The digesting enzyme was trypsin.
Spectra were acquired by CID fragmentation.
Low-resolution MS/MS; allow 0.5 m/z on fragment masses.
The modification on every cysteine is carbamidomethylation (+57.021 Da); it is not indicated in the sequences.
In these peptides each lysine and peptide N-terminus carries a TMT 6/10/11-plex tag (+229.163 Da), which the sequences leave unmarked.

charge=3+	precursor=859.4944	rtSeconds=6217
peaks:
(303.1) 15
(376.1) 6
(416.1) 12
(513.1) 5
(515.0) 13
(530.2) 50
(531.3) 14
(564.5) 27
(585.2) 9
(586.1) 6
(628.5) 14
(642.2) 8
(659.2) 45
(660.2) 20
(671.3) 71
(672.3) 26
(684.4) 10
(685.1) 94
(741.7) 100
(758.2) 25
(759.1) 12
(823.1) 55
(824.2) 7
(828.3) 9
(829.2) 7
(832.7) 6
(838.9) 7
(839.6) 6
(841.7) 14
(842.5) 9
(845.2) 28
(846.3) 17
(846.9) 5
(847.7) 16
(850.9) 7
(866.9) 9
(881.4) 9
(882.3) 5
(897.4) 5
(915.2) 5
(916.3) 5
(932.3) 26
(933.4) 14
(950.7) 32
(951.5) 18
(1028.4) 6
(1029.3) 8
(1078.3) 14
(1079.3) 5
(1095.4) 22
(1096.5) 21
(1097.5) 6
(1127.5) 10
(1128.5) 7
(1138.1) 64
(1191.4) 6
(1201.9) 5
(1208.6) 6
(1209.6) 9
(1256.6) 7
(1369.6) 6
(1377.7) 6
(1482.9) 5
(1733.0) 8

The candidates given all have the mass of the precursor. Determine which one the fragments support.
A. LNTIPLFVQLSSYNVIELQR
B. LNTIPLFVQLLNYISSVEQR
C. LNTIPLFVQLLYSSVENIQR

The answer is LNTIPLFVQLLYSSVENIQR, option C. Matched b and y ions per candidate: 7 for A, 8 for B and 13 for C.

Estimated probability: 0.99
Peak identities:
- 303.1: y2
- 416.1: y3
- 513.1: y4-17
- 515.0: b7(2+)
- 530.2: y4
- 531.3: y4 M+1
- 564.5: b8(2+)
- 628.5: b9(2+)
- 642.2: y5-17
- 659.2: y5
- 660.2: y5 M+1
- 671.3: b4
- 672.3: b4 M+1
- 685.1: b10(2+)
- 741.7: b11(2+)
- 758.2: y6
- 759.1: y6 M+1
- 823.1: b12(2+)
- 828.3: y7-17
- 845.2: y7
- 846.3: y7 M+1
- 866.9: b13(2+)
- 881.4: b6
- 882.3: b6 M+1
- 915.2: y8-17
- 932.3: y8
- 933.4: y8 M+1
- 950.7: b15-18(2+)
- 1028.4: b7
- 1095.4: y9
- 1127.5: b8
- 1138.1: b18(2+)
- 1191.4: y10-17
- 1208.6: y10